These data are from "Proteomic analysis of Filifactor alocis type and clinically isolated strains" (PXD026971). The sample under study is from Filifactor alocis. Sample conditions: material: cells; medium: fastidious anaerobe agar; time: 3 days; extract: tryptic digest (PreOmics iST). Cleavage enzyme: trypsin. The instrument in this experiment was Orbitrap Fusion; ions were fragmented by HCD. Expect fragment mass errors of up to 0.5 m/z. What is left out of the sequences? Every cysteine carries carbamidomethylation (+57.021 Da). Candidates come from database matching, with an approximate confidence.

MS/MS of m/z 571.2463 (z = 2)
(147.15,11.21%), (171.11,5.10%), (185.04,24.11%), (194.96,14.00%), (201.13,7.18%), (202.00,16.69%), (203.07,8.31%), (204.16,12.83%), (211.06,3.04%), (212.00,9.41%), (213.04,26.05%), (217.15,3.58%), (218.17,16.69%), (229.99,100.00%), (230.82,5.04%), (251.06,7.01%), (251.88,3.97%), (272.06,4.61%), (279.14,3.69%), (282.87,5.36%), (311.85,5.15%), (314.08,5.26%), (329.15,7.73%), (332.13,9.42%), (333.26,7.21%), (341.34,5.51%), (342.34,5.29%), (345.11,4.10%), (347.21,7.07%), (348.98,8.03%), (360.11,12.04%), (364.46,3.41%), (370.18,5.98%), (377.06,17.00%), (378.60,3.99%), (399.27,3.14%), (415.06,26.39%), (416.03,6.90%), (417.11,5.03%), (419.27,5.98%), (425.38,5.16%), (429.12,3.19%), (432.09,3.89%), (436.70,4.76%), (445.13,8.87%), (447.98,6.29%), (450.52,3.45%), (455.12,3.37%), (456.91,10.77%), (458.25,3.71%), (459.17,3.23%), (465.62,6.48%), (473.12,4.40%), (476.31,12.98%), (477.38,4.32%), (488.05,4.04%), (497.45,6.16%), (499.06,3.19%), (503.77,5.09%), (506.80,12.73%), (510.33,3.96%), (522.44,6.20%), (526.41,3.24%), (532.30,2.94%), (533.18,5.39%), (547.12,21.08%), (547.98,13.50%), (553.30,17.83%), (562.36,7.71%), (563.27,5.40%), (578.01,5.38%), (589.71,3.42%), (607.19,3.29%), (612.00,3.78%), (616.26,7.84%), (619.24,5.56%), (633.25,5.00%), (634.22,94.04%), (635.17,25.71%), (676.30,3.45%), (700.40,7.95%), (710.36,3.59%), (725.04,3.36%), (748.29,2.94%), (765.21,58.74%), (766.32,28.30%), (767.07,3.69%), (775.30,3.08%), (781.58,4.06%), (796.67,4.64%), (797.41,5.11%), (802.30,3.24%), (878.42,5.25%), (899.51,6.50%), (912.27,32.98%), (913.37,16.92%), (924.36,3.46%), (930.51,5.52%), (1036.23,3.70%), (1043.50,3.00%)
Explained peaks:
147.15 → y1
202.00 → a2
212.00 → b2-H2O
213.04 → b2-NH3
218.17 → y2
229.99 → b2
329.15 → y3-H2O
347.21 → y3
348.98 → a3
360.11 → b3-NH3
377.06 → b3
456.91 → y8^2
476.31 → y4
477.38 → y4 iso1
547.12 → y5
578.01 → b5-NH3
616.26 → y6-H2O
634.22 → y6
635.17 → y6 iso1
748.29 → y7-NH3
765.21 → y7
766.32 → y7 iso1
912.27 → y8
913.37 → y8 iso1
924.36 → b8
Possible sequences:
* DNFMSAEEAK (99%)
Mods: none
Formula: C47H72N12O19S
Mass error: +2.0 ppm